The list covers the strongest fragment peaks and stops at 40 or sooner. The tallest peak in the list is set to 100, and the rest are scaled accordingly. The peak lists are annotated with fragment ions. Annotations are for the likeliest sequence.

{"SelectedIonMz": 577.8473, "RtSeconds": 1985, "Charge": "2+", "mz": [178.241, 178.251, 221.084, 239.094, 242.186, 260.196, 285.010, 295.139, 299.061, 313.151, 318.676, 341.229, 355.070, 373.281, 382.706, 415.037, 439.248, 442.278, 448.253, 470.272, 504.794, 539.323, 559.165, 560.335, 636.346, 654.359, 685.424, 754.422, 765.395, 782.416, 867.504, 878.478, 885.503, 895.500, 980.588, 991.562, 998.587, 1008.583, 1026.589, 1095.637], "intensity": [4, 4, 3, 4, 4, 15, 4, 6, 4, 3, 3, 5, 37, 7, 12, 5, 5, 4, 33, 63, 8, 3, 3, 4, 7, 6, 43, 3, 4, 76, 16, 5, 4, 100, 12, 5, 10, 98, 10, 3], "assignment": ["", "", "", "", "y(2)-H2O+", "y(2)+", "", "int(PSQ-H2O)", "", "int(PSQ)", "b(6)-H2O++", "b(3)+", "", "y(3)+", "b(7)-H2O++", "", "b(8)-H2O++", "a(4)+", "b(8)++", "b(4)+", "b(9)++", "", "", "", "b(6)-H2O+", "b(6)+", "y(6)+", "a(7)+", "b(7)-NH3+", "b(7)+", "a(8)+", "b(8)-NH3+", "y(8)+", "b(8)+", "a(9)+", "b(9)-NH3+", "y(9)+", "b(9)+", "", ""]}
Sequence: RLAEPSQLLK
P(correct): 0.99
Modified residues: none
Molecular formula: C51H91N15O15
Theoretical neutral mass: 1153.6819 Da
Precursor mass error: -1.6 ppm
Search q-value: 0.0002
Measured neutral mass: 1153.680 Da

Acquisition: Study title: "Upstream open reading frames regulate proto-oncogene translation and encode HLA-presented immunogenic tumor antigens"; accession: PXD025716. Derived from Homo sapiens. Conditions of this sample: material: CD34-enriched hematopoietic progenitor cells from mobilized blood; clinical group: benign (no hematological malignancy); extract: HLA class I peptides (W6/32 immunoaffinity); method: nano-LC-MS/MS, Orbitrap Fusion Lumos, CID, positive. The samples were not digested with a protease. Fragmentation = CID.